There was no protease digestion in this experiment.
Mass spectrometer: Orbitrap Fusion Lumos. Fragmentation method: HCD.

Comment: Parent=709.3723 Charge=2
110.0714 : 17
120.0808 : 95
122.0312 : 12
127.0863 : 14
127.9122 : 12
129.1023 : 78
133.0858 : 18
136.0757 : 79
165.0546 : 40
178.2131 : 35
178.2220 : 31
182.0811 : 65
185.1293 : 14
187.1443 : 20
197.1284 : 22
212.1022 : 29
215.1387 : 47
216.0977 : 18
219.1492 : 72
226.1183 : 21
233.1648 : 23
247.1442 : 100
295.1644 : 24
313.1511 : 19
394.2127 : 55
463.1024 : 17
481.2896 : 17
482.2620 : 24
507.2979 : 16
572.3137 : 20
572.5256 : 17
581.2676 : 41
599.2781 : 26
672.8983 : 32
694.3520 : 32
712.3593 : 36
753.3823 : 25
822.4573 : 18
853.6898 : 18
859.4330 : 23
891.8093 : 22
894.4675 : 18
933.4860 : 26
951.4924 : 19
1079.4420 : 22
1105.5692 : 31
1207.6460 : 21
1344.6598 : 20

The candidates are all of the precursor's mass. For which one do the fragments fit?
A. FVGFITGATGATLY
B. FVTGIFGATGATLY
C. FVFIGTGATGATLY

C, peptide FVFIGTGATGATLY. In terms of matched b and y ions, the counts are 6 for A, 6 for B and 8 for C.

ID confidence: 0.99
Identified fragments:
  120.0808 Imm-F
  136.0757 Imm-Y
  182.0811 y1
  187.1443 internal TL-CO
  197.1284 internal TL-H2O
  215.1387 internal TL
  216.0977 internal GTG
  219.1492 a2
  247.1442 b2
  295.1644 y2
  394.2127 b3
  507.2979 b4
  753.3823 y8
  894.4675 b9
  933.4860 b10-H2O
  951.4924 b10
  1105.5692 b12-H2O